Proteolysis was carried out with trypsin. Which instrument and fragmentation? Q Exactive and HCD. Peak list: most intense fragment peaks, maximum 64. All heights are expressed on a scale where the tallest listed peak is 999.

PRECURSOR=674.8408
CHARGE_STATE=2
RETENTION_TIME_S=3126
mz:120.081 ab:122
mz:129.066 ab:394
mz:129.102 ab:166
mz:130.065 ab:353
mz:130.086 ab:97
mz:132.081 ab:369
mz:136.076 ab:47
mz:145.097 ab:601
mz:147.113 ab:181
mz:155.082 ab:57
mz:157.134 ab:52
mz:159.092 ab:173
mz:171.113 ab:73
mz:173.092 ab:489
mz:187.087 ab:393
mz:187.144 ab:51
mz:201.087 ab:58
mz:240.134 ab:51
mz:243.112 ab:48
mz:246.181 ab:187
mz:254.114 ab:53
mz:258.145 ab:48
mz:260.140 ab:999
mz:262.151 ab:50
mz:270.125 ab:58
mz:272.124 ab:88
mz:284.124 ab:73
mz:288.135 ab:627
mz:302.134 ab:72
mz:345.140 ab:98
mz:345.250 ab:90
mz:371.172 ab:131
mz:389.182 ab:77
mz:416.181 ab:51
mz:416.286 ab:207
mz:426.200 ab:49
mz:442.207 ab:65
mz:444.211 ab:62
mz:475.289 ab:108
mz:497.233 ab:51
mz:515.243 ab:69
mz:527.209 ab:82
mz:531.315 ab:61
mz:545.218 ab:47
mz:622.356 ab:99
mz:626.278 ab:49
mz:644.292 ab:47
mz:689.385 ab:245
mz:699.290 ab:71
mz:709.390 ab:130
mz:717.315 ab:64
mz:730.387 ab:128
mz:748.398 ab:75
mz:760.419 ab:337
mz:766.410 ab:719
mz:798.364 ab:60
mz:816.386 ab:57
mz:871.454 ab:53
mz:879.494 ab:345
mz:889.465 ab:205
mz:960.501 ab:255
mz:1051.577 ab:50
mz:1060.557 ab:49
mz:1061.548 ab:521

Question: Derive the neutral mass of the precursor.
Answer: That works out to 1347.667 Da: (m/z − 1.00728) × 2.

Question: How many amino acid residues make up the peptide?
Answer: 13 amino acid residues.

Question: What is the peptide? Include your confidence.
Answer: TWTAEAGTN[Deamidated]AVVK (0.99)

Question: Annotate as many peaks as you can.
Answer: internal-AG (129.066), y1-H2O (129.102), y1-NH3 (130.086), internal-TA-CO (145.097), y1 (147.113), internal-TA-H2O (155.082), imm. W (159.092), internal-AV (171.113), internal-TA (173.092), internal-AE (201.087), y2 (246.181), internal-AEA-H2O (254.114), a2 (260.140), b2-H2O (270.125), internal-AEA (272.124), internal-TAE-H2O (284.124), b2 (288.135), internal-TAE (302.134), internal-AGTN[Deamidated] (345.140), y3 (345.250), b3-H2O (371.172), b3 (389.182), y4 (416.286), b4-H2O (442.207), y5 (531.315), y7 (689.385), b7 (717.315), y8 (760.419), y9-H2O (871.454), y9 (889.465), y10 (960.501), y11 (1061.548)